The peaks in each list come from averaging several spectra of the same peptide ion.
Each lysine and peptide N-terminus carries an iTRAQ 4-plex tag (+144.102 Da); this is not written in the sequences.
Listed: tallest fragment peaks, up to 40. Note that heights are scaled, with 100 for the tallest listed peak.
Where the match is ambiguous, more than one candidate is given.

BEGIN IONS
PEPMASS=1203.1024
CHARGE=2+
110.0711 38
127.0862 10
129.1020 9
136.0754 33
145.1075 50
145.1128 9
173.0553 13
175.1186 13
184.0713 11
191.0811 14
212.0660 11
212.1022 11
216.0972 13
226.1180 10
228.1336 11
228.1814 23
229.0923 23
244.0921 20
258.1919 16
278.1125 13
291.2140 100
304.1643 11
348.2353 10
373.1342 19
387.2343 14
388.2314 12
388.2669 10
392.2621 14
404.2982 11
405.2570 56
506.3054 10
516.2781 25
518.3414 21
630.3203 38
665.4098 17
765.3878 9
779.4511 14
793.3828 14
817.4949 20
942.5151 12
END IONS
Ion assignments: y1 +K = 291.21, y2 +N = 405.26, y3 +I = 518.34, y4 +F = 665.41, y5 +N = 779.45, y6 +Y = 942.52, b1 +L = 258.19, b2 +E = 387.23, b3 +E = 516.28, b4 +N = 630.32, b5 +Y = 793.38, y2-NH3 = 388.23, a5 = 765.39, internal NT = 216.10, internal NI = 228.13, internal NN = 229.09, internal EN = 244.09, internal NY = 278.11, internal EEN = 373.13, immonium Y = 136.08, cleaved tag = 145.11
Candidate peptides:
#1 LEENYNNNTNIYNFINK	99%
Modified residues: only the fixed ones
Calculated monoisotopic mass: 2404.1903 Da
Explained intensity: 67%
Bond coverage: 11 of 16
From protein: Probable DNA repair protein RAD50 (PFF0285c, C6KSQ6)
Organism: Plasmodium falciparum
Residues whose order the peaks leave open: N6-I11

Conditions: Sample species: Plasmodium falciparum. Which fragmentation method? HCD.